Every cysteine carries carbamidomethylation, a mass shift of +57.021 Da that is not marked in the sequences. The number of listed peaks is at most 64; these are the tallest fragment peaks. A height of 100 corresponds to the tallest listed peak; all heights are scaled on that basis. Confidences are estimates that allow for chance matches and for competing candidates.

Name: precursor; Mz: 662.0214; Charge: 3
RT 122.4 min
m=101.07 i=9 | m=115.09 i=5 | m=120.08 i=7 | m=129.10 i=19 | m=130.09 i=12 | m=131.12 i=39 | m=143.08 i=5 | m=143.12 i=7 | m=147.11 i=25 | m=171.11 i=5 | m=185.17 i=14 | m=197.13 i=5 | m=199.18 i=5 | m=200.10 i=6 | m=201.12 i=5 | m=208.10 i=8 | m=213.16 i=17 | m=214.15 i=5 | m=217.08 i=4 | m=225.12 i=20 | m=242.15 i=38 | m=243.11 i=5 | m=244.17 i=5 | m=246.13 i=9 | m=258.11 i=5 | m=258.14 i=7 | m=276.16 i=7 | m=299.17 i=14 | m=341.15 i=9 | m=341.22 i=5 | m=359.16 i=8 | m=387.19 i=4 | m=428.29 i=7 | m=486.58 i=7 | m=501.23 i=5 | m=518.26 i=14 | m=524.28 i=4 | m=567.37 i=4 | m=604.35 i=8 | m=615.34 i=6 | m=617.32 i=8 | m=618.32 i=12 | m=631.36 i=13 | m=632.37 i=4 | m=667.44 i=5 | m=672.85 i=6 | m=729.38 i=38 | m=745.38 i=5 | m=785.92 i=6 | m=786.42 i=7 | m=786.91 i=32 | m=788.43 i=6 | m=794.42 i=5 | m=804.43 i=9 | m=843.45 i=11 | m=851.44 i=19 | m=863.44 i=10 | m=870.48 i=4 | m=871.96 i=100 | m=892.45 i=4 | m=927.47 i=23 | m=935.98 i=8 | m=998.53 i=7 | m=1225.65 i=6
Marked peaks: [(147.11, "y1"), (276.16, "y2"), (518.26, "y4"), (617.32, "y5"), (745.38, "y6"), (615.34, "y10 2+"), (672.85, "y11 2+"), (786.91, "y13 2+"), (843.45, "y14 2+"), (871.96, "y15 2+"), (935.98, "y16 2+"), (242.15, "b2"), (299.17, "b3"), (129.10, "y1-H2O"), (130.09, "y1-NH3"), (258.14, "y2-H2O"), (387.19, "y3-NH3"), (501.23, "y4-NH3"), (863.44, "y15-NH3 2+"), (927.47, "y16-NH3 2+"), (225.12, "b2-NH3"), (214.15, "a2"), (143.12, "GI-CO internal"), (171.11, "GI internal"), (201.12, "TV internal"), (243.11, "NQ internal"), (258.11, "QE internal"), (101.07, "imm Q")]
Peptide call: LQGIDLDRTVQQVNQEK
Estimated probability: 0.99
Runners-up: n/a
Molecular formula: C83H142N26O30 | Monoisotopic mass: 1983.0385 Da | Error: +1.9 ppm | Explained intensity: 56% | Bond coverage: 11 of 16 | Organism: Homo sapiens | Neutral mass: 1983.042 Da | Residues the ladder does not order: D5-L6, R8-Q11, N14-Q15

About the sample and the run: Sample from Homo sapiens. Recorded for this sample: method: Q Exactive, LC-MS/MS. Proteins were cut into peptides with trypsin. Fragmentation | HCD.